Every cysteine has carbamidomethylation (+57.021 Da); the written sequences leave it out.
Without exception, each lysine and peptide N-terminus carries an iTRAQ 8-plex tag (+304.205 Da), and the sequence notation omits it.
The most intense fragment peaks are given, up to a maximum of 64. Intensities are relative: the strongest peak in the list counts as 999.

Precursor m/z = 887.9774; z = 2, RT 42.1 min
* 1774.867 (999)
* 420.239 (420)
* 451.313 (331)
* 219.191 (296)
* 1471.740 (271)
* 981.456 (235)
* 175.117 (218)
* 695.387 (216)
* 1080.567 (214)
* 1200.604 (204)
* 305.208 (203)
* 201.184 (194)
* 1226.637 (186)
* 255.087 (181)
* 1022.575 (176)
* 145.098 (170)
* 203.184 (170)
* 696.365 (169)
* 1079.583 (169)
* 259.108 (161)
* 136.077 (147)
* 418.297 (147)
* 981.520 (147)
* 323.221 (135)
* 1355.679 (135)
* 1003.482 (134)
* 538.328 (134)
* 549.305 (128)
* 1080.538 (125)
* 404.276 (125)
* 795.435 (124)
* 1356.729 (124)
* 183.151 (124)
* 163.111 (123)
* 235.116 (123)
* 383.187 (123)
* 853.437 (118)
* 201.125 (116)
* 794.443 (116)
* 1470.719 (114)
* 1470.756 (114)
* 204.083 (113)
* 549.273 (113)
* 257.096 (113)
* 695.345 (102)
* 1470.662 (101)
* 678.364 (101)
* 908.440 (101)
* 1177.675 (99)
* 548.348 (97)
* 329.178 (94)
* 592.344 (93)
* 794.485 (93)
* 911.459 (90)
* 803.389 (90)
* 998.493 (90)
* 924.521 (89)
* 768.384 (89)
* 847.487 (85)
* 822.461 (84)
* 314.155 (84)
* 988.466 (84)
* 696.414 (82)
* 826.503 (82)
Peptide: DEFGVEVPIYFR [confident, 99%]
Modified residues: only the fixed ones; Share of listed intensity explained: 25%; Cleavages seen: 7 of 11; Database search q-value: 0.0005; Neutral mass: 1773.940 Da; Order not fixed by the main ion series: V5-E6, P8-F11
Peak annotations: 136.077 is Y immonium; 175.117 is y1; 305.208 is tag ion; 420.239 is b1; 549.273 is b2; 678.364 is y11^2; 695.387 is y5; 696.365 is b3; 794.443 is y6; 1022.575 is y8; 1079.583 is y9; 1080.538 is b7; 1226.637 is y10; 1355.679 is y11

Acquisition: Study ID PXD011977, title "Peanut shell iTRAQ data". In terms of species, the sample is from Arachis hypogaea. Sample conditions: run type: fraction series; material: shell; extract: high-pH reversed-phase peptide fraction; itraq channels: mixed treatment conditions. Enzymatic digestion was performed using trypsin. The instrument used was TripleTOF 5600.